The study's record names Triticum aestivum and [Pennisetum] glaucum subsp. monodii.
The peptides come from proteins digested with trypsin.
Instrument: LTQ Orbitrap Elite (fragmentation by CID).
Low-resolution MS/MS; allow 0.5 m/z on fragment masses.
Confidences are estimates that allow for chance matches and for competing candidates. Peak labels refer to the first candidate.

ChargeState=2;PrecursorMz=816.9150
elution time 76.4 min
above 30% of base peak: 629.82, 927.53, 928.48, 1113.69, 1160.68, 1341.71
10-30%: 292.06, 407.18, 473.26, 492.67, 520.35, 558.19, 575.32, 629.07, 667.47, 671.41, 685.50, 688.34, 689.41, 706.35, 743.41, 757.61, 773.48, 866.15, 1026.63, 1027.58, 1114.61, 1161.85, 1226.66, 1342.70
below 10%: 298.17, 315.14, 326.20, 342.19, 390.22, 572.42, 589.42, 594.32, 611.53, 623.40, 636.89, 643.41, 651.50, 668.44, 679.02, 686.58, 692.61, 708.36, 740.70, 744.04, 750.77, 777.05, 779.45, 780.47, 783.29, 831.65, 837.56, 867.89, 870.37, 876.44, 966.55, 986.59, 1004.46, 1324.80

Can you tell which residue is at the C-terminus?
Glutamate, E.

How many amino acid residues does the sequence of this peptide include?
14 residues.

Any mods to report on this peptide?
Nope.

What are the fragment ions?
y_4 at 473.26 | y_6 at 757.61 | y_8 at 927.53 | y_9 at 1026.63 | y_10 at 1113.69 | y_11 at 1226.66 | y_12 at 1341.71 | y_12++ at 671.41 | b_2 at 292.06 | b_3 at 407.18 | b_4 at 520.35 | b_6 at 706.35 | b_8 at 876.44 | b_9 at 1004.46 | b_10 at 1160.68 | b_11++ at 629.82 | b_13++ at 743.41 | y_12-NH3 at 1324.80 | b_3-NH3 at 390.22 | b_5-H2O at 589.42 | b_6-H2O at 688.34 | b_6-NH3 at 689.41 | b_9-H2O at 986.59 | y_8 M+1 at 928.48 | y_9 M+1 at 1027.58 | y_10 M+1 at 1114.61 | b_10 M+1 at 1161.85 | y_12 M+1 at 1342.70

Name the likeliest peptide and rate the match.
YQDISVLGQRPVEE
Confidence: 0.98

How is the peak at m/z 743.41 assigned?
Ion b_13++ is the peak at m/z 743.41: the first 13 residues (YQDISVLGQRPVE), charge 2+.

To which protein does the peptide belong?
Complex III subunit 9 (CFC21_007337, A0A9R1DQ00, Triticum aestivum), residues 50 to 63.